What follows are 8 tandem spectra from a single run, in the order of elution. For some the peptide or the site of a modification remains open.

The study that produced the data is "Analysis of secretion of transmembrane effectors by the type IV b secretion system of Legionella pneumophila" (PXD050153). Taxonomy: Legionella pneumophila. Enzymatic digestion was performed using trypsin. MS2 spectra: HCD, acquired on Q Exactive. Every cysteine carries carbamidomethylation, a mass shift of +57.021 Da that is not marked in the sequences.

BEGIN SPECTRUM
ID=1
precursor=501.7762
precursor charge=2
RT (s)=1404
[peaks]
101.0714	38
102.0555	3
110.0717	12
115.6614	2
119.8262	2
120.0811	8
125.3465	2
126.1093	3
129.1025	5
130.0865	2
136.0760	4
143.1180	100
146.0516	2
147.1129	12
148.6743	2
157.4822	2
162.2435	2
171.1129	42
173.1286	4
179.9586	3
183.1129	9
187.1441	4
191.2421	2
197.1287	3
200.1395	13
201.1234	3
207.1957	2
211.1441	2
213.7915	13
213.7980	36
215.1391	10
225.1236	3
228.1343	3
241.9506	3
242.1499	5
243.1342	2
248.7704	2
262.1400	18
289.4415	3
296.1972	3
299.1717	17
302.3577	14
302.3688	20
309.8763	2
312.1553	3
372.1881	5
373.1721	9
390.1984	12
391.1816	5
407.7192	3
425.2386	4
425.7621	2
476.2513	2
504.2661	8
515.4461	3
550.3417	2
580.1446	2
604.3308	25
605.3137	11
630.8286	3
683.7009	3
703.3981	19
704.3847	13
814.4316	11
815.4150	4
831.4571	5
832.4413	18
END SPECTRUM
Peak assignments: y1 +K at 147.1129; y2 +D at 262.1400; y3 +Q(+0.98) at 391.1816; y4 +L at 504.2661; y5 +T at 605.3137; y6 +V at 704.3847; y7 +Q at 832.4413; b2 +GL at 171.1129; b3 +Q at 299.1717; y1-H2O at 129.1025; y1-NH3 at 130.0865; y3-H2O at 373.1721; y7-H2O at 814.4316; y7-NH3 at 815.4150; y7-H2O^2 at 407.7192; a2 at 143.1180; int VT-CO at 173.1286; int VT-H2O at 183.1129; int TL-CO at 187.1441; int TL-H2O at 197.1287; int QV-CO at 200.1395; int VT at 201.1234; int TL at 215.1391; int QV at 228.1343; int LQ at 242.1499; int LQ(+0.98) at 243.1342; immonium Q at 101.0714
Rank 1: GLQVTLQ(+0.98)DK
Confidence: more likely than not

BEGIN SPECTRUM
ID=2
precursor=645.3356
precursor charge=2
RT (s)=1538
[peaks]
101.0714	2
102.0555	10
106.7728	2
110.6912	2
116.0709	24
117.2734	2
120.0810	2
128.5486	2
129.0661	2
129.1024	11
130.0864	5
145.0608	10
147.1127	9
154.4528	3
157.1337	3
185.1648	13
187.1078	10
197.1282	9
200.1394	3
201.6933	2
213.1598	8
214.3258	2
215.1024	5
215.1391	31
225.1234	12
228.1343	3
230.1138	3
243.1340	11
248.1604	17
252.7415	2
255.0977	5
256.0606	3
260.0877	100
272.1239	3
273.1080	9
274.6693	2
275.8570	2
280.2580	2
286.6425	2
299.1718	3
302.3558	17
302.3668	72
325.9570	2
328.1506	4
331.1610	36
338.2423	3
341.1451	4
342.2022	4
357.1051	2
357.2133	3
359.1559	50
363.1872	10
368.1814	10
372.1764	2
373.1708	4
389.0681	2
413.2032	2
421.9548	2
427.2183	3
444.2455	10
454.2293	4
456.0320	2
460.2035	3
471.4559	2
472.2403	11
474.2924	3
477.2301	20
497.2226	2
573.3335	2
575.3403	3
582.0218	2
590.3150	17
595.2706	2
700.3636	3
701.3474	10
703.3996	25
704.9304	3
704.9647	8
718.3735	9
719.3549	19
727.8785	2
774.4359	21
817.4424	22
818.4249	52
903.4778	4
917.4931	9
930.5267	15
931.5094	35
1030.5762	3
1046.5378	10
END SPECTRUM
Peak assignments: y1 +K at 147.1127; y2 +T at 248.1604; y3 +D at 363.1872; y4 +N at 477.2301; y5 +I at 590.3150; y6 +Q(+0.98) at 719.3549; y7 +V at 818.4249; y8 +I at 931.5094; y9 +V at 1030.5762; b2 +SG at 145.0608; b3 +D at 260.0877; b4 +V at 359.1559; b5 +I at 472.2403; y1-H2O at 129.1024; y1-NH3 at 130.0864; y4-NH3 at 460.2035; y6-H2O at 701.3474; b4-H2O at 341.1451; b5-H2O at 454.2293; a4 at 331.1610; a5 at 444.2455; int VI-CO at 185.1648; int DV-CO at 187.1078; int IN-CO at 200.1394; int VI at 213.1598; int DV at 215.1024; int Q(+0.98)I-CO at 215.1391; int IN at 228.1343; int Q(+0.98)I at 243.1340; int GDV at 272.1239; int IVQ(+0.98) at 342.2022
Rank 1: SGDVIVQ(+0.98)INDTK
Confidence: almost certain
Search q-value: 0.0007; Residues the ladder does not order: S1-G2

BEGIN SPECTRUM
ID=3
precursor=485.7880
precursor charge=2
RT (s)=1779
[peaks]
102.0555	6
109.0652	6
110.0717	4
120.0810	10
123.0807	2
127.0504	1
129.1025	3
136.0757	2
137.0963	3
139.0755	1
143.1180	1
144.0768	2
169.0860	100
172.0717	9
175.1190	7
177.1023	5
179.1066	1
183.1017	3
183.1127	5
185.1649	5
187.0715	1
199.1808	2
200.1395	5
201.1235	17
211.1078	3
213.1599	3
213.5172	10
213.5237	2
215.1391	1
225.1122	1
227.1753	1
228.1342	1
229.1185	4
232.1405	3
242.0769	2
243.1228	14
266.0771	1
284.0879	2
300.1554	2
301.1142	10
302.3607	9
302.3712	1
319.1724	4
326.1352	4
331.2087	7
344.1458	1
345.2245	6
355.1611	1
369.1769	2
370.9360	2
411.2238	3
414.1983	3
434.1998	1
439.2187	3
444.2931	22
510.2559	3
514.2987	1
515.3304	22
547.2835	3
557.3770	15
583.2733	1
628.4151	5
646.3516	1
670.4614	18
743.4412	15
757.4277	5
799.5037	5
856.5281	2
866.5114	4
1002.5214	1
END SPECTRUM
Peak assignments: y1 +R at 175.1190; y3 +GV at 331.2087; y4 +L at 444.2931; y5 +I at 557.3770; y6 +L at 670.4614; y7 +E at 799.5037; y8 +G at 856.5281; b2 +NG at 172.0717; b3 +E at 301.1142; b4 +L at 414.1983; b3-NH3 at 284.0879; b5-NH3 at 510.2559; a2 at 144.0768; int GEL at 300.1554; immonium E at 102.0555
Rank 1: NGELILGVR
Confidence: almost certain
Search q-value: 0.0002; Specificity: one end was not made by the enzyme; Residues the ladder does not order: G7-V8

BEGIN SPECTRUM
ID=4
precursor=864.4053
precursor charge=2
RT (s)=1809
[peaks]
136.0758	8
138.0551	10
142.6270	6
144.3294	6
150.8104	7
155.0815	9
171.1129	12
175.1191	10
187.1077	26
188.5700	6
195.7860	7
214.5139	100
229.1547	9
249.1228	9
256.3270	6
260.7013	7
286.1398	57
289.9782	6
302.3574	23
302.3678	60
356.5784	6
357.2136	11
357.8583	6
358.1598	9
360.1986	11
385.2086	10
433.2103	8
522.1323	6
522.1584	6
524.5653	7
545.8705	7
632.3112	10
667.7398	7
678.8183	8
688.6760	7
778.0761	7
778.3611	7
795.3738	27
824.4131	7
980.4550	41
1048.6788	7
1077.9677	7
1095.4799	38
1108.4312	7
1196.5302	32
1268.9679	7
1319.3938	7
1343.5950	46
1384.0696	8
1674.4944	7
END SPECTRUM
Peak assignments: y1 +R at 175.1191; y3 +GQ at 360.1986; y6 +NAS at 632.3112; y7 +Y at 795.3738; y9 +GQ at 980.4550; y10 +D at 1095.4799; y11 +T at 1196.5302; y12 +F at 1343.5950; b2 +GI at 171.1129; b3 +D at 286.1398; b4 +V at 385.2086; a4 at 357.2136; int FT at 249.1228; immonium Y at 136.0758
Rank 1: GIDVFTDGQYNASGQR
Confidence: almost certain
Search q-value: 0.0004; Specificity: one end was not made by the enzyme; Residues the ladder does not order: G1-I2, G8-Q9, N11-S13, G14-Q15

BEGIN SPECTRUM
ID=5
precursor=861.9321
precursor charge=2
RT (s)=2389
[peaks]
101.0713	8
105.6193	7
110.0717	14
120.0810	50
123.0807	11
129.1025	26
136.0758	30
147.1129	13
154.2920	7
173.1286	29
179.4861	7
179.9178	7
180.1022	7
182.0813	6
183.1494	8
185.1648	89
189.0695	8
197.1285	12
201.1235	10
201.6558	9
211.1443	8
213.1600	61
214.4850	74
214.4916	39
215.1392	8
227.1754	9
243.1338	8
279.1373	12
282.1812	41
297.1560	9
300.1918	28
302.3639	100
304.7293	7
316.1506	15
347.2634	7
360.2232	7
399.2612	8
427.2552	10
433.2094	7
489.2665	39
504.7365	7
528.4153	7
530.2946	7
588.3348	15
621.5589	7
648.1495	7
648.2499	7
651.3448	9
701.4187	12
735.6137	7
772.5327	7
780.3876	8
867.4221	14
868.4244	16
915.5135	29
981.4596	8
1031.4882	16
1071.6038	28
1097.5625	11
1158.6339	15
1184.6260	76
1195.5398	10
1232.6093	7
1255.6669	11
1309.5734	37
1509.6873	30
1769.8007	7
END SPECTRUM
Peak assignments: y1 +K at 147.1129; y3 +NV at 360.2232; y4 +E at 489.2665; y5 +V at 588.3348; y6 +L at 701.4187; y8 +DV at 915.5135; y10 +GV at 1071.6038; y11 +S at 1158.6339; b2 +MG at 189.0695; y1-H2O at 129.1025; immonium F at 120.0810
Rank 1: MGFNNSGVDVLVENVK with an M+1 precursor
Confidence: almost certain
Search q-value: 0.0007; Taxon: Legionella pneumophila; Residues the ladder does not order: M1-G2, F3-N5, G7-V8, D9-V10, N14-V15

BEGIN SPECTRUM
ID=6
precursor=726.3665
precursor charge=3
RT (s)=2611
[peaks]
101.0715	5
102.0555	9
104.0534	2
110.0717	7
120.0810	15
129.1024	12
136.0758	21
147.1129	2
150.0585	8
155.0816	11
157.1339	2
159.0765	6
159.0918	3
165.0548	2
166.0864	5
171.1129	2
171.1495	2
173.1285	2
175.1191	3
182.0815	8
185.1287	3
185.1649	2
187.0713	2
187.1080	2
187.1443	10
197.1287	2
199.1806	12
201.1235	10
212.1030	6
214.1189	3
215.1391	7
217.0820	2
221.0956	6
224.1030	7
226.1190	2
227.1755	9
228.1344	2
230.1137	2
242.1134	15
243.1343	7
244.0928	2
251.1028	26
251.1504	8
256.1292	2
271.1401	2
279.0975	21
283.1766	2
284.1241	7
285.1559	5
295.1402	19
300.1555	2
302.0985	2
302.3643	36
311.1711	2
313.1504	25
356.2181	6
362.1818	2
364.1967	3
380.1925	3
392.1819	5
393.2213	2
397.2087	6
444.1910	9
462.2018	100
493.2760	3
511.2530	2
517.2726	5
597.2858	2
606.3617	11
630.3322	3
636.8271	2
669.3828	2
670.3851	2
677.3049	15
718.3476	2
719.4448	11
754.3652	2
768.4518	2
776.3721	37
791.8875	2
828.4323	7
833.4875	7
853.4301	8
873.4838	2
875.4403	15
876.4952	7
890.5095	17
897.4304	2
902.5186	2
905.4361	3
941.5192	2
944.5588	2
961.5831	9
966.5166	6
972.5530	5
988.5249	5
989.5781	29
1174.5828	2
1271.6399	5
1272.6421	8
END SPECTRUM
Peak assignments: y1 +R at 175.1191; y4 +ENV at 517.2726; y5 +C at 677.3049; y6 +V at 776.3721; y7 +V at 875.4403; y8 +L at 988.5249; y10 +GE at 1174.5828; y11 +P at 1271.6399; b2 +DY at 279.0975; b3 +L at 392.1819; b9 at 905.4361; a2 at 251.1028; int GVG at 214.1189; int GVN at 271.1401; int PGE at 284.1241; int GEL at 300.1555; int VNP at 311.1711; int PGEL at 397.2087; immonium E at 102.0555; immonium Y at 136.0758; y11 13C at 1272.6421
Rank 1: DYLSGVGVNPGELVVCENVR with an M+1 precursor
Confidence: almost certain
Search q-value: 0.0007; Taxon: Legionella pneumophila; Residues the ladder does not order: D1-Y2, S4-N9, G11-E12, E17-V19

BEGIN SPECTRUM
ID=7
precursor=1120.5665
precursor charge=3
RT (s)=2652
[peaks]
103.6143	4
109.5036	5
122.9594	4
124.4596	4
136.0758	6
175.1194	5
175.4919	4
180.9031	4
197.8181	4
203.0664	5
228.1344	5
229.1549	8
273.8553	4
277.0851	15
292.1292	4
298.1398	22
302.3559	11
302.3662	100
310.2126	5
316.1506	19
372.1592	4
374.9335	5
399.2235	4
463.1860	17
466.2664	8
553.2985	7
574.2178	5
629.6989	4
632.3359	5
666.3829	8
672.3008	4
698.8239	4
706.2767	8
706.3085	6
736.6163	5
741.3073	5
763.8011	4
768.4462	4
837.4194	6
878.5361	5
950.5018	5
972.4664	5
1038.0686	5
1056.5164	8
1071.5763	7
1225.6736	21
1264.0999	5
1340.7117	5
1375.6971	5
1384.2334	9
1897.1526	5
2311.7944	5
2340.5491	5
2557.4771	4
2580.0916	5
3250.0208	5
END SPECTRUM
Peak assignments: y4 at 466.2664; y5 +S at 553.2985; y6 +L at 666.3829; y8 +VI at 878.5361; y22^2 at 1225.6736; b2 +DS at 203.0664; b3 +L at 316.1506; b4 +M(+15.99) at 463.1860; y2-NH3 at 229.1549; b3-H2O at 298.1398; b5-H2O at 574.2178; int PVI at 310.2126; immonium Y at 136.0758
Rank 1: DSLM(+15.99)ESNDPVINQIHVESNQNVVILSGYVK with an M+2 precursor
Confidence: more likely than not
Other contenders: DSLM(+15.99)ESN(+0.98)DPVINQIHVESNQNVVILSGYVK with an M+1 precursor [less likely]
A deamidated peptide is hard to tell from a heavier isotope of the unmodified one.

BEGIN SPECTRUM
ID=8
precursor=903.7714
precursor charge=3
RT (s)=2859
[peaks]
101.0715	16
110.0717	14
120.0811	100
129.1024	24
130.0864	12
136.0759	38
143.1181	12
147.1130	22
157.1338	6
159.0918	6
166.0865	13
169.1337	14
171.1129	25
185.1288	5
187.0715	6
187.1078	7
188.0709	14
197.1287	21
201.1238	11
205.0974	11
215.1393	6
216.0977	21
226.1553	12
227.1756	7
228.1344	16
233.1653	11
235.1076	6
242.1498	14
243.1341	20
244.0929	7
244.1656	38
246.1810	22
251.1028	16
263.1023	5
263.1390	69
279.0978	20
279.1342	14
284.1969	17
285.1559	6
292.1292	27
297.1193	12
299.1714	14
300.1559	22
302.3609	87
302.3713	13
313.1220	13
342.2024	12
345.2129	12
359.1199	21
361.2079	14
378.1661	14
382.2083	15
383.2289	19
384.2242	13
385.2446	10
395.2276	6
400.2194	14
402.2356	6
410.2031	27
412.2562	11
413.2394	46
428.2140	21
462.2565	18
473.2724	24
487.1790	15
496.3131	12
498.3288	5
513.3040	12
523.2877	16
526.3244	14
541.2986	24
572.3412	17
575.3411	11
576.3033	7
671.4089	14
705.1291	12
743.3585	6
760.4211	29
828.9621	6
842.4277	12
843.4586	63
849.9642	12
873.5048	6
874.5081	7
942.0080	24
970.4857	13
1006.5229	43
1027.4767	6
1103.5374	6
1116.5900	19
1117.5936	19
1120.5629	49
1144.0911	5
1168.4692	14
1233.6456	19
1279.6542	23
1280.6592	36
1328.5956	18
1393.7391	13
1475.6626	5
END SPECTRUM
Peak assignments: y1 +K at 147.1130; y2 +P at 244.1656; y3 +T at 345.2129; y4 +G at 402.2356; y5 +A at 473.2724; y6 +V at 572.3412; y7 +V at 671.4089; y9 +GD at 843.4586; y10 +Y at 1006.5229; y11 +N at 1120.5629; y12 +L at 1233.6456; b5 at 428.2140; b6 +I at 541.2986; b8 +SD at 743.3585; b9 +V at 842.4277; b10 +Q at 970.4857; b14 at 1328.5956; b15 +F at 1475.6626; y1-H2O at 129.1024; y1-NH3 at 130.0864; y2-H2O at 226.1553; y4-H2O at 384.2242; y5-H2O^2 at 228.1344; y11-NH3 at 1103.5374; b4-H2O at 297.1193; b5-H2O at 410.2031; b6-H2O at 523.2877; a5 at 400.2194; a6 at 513.3040; int GGE at 244.0929; int GLI at 284.1969; int VQG at 285.1559; int AGGL at 299.1714; int GGED at 359.1199; immonium Q at 101.0715; immonium F at 120.0811; immonium Y at 136.0759
Rank 1: EAGGLISDVQGGEDFLNYGDVVAGTPK with an M+1 precursor
Confidence: almost certain
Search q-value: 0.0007; Residues the ladder does not order: E1-L5, S7-D8, G11-D14, G19-D20